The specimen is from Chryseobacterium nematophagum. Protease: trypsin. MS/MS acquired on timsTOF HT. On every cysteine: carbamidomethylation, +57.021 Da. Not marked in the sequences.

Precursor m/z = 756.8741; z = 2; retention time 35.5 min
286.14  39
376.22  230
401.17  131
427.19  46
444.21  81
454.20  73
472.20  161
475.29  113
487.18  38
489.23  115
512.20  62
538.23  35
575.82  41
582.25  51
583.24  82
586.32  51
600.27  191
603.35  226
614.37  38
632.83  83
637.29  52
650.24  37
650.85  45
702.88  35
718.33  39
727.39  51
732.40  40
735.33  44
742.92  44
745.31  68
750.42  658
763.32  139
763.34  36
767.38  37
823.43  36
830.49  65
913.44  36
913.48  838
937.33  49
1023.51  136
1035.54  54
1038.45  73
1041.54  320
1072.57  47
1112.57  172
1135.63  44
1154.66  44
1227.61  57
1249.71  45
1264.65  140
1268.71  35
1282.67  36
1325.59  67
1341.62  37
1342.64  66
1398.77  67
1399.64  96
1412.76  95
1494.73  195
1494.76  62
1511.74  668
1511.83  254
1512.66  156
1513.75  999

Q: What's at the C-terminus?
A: Lysine, i.e. K.

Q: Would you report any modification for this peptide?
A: None to report.

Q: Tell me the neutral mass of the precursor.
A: Taking the proton mass 1.00728 off the m/z and then multiplying by 2 gives 1511.734 Da.

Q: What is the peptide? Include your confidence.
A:
* LGDDAQYFQVSAAK 0.99

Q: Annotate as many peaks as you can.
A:
286.14 → b3
376.22 → y4
401.17 → b4
444.21 → a5
454.20 → b5-H2O
472.20 → b5
475.29 → y5
582.25 → b6-H2O
583.24 → b6-NH3
586.32 → y6-NH3
600.27 → b6
603.35 → y6
732.40 → y7-H2O
735.33 → a7
745.31 → b7-H2O
750.42 → y7
763.32 → b7
913.48 → y8
1038.45 → b9
1041.54 → y9
1112.57 → y10
1227.61 → y11
1325.59 → y12-NH3
1342.64 → y12
1399.64 → y13

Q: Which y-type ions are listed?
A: y4, y5, y6, y7, y8, y9, y10, y11, y12 and y13.

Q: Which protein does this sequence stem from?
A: Molecular chaperone GroES (D1632_00595, A0A3M7LG16), residues 175 to 188.

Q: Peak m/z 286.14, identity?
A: mz=286.14; ion=b3; description=the first 3 residues (LGD), charge 1+

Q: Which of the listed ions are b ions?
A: b3, b4, b5, b6, b7 and b9.